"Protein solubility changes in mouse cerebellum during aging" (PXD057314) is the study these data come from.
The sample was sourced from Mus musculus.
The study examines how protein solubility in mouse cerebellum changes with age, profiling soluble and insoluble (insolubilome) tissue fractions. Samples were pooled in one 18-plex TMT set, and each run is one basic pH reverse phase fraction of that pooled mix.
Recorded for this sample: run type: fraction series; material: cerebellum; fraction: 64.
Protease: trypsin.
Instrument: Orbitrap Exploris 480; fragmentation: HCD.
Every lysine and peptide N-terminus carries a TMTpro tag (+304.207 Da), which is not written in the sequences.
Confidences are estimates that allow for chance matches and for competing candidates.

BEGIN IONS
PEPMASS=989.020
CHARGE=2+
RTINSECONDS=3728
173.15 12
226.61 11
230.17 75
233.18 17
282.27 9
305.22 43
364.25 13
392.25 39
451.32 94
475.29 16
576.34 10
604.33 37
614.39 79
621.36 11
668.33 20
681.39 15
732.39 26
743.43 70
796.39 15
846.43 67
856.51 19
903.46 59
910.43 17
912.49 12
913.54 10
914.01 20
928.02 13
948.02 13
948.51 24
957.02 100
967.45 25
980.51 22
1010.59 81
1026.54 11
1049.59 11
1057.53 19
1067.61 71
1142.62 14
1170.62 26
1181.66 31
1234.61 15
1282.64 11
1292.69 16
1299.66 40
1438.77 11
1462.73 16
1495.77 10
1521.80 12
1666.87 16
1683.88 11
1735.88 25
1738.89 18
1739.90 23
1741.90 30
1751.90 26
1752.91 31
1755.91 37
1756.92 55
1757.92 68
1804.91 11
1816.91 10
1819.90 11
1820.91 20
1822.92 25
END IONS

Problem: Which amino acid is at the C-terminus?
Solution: Lysine (K).

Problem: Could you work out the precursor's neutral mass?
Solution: (m/z − 1.00728) × 2 = 1976.025 Da.

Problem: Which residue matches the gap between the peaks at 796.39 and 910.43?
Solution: The step is 114.04; asparagine (N) has residue mass 114.04 and matches it.

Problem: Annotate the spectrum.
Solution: cleaved tag (305.22), a(1) (364.25), b(1) (392.25), y(1) (451.32), b(2)-CH4SO (475.29), b(3)-CH4SO (604.33), y(2) (614.39), b(3) (668.33), b(4)-CH4SO (732.39), y(3) (743.43), b(4) (796.39), b(5)-CH4SO (846.43), y(4) (856.51), b(6)-CH4SO (903.46), b(5) (910.43), y(5) (913.54), p-CH4SO 2+ (957.02), b(6) (967.45), p-NH3 2+ (980.51), y(6) (1010.59), y(7)-H2O (1049.59), b(8)-CH4SO (1057.53), y(7) (1067.61), b(9)-CH4SO (1170.62), y(8) (1181.66), b(9) (1234.61), y(9)-NH3 (1292.69), b(10)-CH4SO (1299.66), y(10) (1438.77), b(11)-CH4SO (1462.73), y(11)-CH4SO (1521.80)

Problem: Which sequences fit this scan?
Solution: SM(+15.99)EQNGPGLEYK
Confidence: 0.99

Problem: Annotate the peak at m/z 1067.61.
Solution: The ion at m/z 1067.61 is y(7), corresponding to the last 7 residues (GPGLEYK), charge 1+.

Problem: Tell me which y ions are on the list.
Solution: y1, y2, y3, y4, y5, y6, y7, y8 and y10.

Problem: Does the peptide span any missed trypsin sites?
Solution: Zero.

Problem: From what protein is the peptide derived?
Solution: Neural cell adhesion molecule L1-like protein (Chl1, P70232), residues 737 to 748.